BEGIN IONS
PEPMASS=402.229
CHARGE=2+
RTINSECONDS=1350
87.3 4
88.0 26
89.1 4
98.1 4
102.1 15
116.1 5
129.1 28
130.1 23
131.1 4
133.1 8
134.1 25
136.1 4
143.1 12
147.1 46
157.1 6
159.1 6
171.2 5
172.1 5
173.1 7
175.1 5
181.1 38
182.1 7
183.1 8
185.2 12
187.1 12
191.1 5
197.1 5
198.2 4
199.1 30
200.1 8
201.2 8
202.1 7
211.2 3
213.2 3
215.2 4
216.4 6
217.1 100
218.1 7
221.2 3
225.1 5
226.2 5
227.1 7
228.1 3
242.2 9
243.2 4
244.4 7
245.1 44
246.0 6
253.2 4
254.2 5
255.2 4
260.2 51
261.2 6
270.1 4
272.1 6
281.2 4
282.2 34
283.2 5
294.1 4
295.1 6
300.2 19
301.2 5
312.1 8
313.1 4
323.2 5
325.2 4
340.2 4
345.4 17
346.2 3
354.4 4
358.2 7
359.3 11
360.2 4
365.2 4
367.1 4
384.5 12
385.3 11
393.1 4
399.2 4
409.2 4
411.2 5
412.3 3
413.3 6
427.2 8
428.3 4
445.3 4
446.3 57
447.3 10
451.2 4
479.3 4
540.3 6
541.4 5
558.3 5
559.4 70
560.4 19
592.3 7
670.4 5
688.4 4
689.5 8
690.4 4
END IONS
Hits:
1. DELSVIK [high, 99%]
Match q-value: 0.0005
Source protein: DNA gyrase subunit A (gyrA, B8I2A6)
Neutral mass: 802.443 Da
Matched peaks: a1 (88.0), y1-H2O (129.1), y1 (147.1), a2 (217.1), b2-H2O (227.1), y2-H2O (242.2), b2 (245.1), y2 (260.2), b3-H2O (340.2), b3 (358.2), y3 (359.3), y3 13C (360.2), b4-H2O (427.2), b4 (445.3), y4 (446.3), y4 13C (447.3), y5 (559.4), y5 13C (560.4), y6-H2O (670.4), y6 (688.4)

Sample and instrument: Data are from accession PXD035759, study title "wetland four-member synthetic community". Conditions of this sample: organism: Ruminiclostridium cellulolyticum + Desulfovibrio vulgaris + Methanospirillum hungatei + Methanosaeta concilii; strain: H10 + Hildenborough + JF-1 + GP6; material: cells (quad-culture cell pellet); medium: modified VM medium with 10 g/L cellulose. Peptides were produced with trypsin as the protease. MS/MS on LTQ Orbitrap Elite, fragmentation by HCD. Fragments were measured at unit resolution, so match them within 0.5 m/z.